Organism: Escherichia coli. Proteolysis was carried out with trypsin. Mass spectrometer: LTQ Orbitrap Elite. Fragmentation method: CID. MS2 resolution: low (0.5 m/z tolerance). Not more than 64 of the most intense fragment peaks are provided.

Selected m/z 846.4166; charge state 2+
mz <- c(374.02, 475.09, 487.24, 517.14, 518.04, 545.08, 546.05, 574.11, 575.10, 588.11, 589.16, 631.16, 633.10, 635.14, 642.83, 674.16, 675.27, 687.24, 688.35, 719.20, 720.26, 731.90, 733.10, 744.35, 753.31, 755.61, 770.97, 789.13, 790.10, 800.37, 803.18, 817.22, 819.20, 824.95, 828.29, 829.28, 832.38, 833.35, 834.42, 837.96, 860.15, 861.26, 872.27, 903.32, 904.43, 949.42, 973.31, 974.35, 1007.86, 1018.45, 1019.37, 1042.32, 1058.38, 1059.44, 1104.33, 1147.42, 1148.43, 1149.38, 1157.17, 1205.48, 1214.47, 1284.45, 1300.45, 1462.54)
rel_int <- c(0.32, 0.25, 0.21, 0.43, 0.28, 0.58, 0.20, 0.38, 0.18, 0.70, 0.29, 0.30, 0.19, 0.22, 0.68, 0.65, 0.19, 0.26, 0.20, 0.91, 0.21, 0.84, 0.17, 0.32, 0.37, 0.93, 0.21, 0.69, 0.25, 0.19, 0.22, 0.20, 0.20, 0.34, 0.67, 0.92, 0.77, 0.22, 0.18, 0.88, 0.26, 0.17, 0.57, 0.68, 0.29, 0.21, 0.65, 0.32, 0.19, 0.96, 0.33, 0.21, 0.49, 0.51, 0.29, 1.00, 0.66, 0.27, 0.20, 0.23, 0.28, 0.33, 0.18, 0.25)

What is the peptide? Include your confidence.
#1 (pyro)-QAPQHEDALMTLAQR (0.99)

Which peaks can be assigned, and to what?
374.02 [y3], 487.24 [y4], 517.14 [a5], 545.08 [b5], 546.05 [b5 isotope], 574.11 [y10 2+], 588.11 [y5], 589.16 [y5 isotope], 642.83 [y11 2+], 674.16 [b6], 675.27 [b6 isotope], 719.20 [y6], 720.26 [y6 isotope], 789.13 [b7], 790.10 [b7 isotope], 832.38 [y7], 833.35 [y7 isotope], 860.15 [b8], 861.26 [b8 isotope], 903.32 [y8], 904.43 [y8 isotope], 973.31 [b9], 974.35 [b9 isotope], 1018.45 [y9], 1019.37 [y9 isotope], 1104.33 [b10], 1147.42 [y10], 1148.43 [y10 isotope], 1205.48 [b11], 1284.45 [y11], 1300.45 [b12-H2O]

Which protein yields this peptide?
Trehalose-6-phosphate phosphatase (otsB, P31678), residues 135 to 149.

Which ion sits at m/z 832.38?
The peak at m/z 832.38 is the ion y7, which here means the last 7 residues (LMTLAQR), charge 1+.

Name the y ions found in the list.
y3, y4, y5, y6, y7, y8, y9, y10 and y11.

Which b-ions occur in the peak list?
b5, b6, b7, b8, b9, b10 and b11.